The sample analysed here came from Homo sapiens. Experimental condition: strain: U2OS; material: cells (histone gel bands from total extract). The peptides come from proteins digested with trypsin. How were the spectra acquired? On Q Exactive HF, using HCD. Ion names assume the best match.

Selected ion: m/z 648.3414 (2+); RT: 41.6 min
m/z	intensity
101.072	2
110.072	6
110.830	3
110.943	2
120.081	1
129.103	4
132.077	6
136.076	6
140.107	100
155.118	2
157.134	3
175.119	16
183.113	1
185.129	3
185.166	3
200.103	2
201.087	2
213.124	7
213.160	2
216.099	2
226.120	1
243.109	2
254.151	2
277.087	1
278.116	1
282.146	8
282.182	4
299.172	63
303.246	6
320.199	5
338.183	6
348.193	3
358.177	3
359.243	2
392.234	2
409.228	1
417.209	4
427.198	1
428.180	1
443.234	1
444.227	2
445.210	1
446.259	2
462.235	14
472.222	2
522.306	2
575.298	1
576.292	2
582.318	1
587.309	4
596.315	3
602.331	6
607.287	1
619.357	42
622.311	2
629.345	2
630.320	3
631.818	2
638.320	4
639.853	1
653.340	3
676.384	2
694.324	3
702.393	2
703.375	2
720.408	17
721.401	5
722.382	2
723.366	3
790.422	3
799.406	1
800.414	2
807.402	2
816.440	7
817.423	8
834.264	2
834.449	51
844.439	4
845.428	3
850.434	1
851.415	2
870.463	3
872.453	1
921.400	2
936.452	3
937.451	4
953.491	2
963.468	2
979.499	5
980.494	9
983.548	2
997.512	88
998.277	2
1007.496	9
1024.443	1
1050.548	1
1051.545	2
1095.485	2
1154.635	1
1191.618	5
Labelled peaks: 175.119 y1 +R, 338.183 y2 +Y, 522.306 y3 +K[Propionyl], 619.357 y4 +P, 720.408 y5 +T, 834.449 y6 +N, 997.512 y7 +Y, 299.172 b2 +NK[Propionyl], 462.235 b3 +Y, 602.331 y4-NH3, 702.393 y5-H2O, 703.375 y5-NH3, 816.440 y6-H2O, 817.423 y6-NH3, 979.499 y7-H2O, 980.494 y7-NH3, 582.318 y8-H2O++, 282.146 b2-NH3, 444.227 b3-H2O, 445.210 b3-NH3, 216.099 int(NT), 278.116 int(YN), 282.182 int(PK[Propionyl]), 320.199 int(K[Propionyl]Y-CO), 348.193 int(K[Propionyl]Y), 136.076 immonium Y
Candidate: NK[Propionyl]YNTPK[Propionyl]YR
Estimated probability: 0.90
Modified residues: propionylation on K2 and propionylation on K7; Calculated mass: 1294.6670 Da; Precursor mass error: +1.0 ppm; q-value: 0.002; Taxon: Homo sapiens; Residues the ladder does not order: N1-K2